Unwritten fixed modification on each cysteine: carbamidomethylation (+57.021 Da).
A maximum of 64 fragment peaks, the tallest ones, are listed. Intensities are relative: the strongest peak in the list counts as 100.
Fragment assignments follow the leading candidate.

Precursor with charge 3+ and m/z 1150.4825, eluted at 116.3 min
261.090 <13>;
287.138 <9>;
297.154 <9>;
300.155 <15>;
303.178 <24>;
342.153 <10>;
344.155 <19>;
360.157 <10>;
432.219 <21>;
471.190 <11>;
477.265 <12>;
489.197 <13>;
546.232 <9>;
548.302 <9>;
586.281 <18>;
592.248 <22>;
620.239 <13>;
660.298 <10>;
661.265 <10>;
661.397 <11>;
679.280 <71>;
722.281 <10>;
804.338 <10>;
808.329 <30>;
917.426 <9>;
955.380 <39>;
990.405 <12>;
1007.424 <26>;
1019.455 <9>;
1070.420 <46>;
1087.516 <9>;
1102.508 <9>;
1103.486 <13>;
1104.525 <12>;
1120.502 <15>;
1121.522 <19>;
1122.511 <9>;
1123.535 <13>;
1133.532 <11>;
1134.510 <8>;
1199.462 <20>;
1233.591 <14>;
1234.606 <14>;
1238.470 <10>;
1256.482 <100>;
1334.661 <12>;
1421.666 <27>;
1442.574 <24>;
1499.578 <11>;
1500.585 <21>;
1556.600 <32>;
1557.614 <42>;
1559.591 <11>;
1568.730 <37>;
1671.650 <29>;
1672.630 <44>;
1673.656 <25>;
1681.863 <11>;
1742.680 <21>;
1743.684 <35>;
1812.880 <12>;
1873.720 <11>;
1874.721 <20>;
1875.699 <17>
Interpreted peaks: 303.178 -> y2 +QR | 432.219 -> y3 +E | 592.248 -> y4 +C | 679.280 -> y5 +S | 808.329 -> y6 +E | 955.380 -> y7 +F | 1070.420 -> y8 +D | 1199.462 -> y9 +E | 1256.482 -> y10 +G | 1442.574 -> y11 +W | 1499.578 -> y12 +G | 1556.600 -> y13 +G | 1671.650 -> y14 +D | 1742.680 -> y15 +A | 1873.720 -> y16 +M | 300.155 -> b3 +AEV | 586.281 -> b6 +SQA | 1007.424 -> b9 +CNF | 1120.502 -> b10 +L | 1233.591 -> b11 +L | 661.265 -> y5-18 | 1238.470 -> y10-18 | 620.239 -> y10-17^2 | 990.405 -> b9-17 | 1102.508 -> b10-18 | 1103.486 -> b10-17 | 344.155 -> int(SQQ) | 1557.614 -> y13+i | 1743.684 -> y15+i | 1874.721 -> y16+i
Assignment: AEVSQACNFLLSQQMADGGWGEDFESCEQR, 99%
Mods: only the fixed ones | Chemical formula: C143H213N41O53S3 | Theoretical neutral mass: 3448.4395 Da | Precursor error: -4.0 ppm | Matched intensity: 62% | Measured neutral mass: 3448.426 Da | Order not shown by the fragments: A1-V3, S4-A6, C7-F9, S12-Q14, Q29-R30

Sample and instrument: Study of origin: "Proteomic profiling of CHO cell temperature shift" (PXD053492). The origin of the sample is Cricetulus griseus. Recorded for this sample: strain: CHO-K1 (monoclonal antibody producing); material: cells; medium: SFM-II; treatment: 37 °C (no shift). Cleavage enzyme: trypsin. MS2 spectra: HCD, acquired on Orbitrap Eclipse.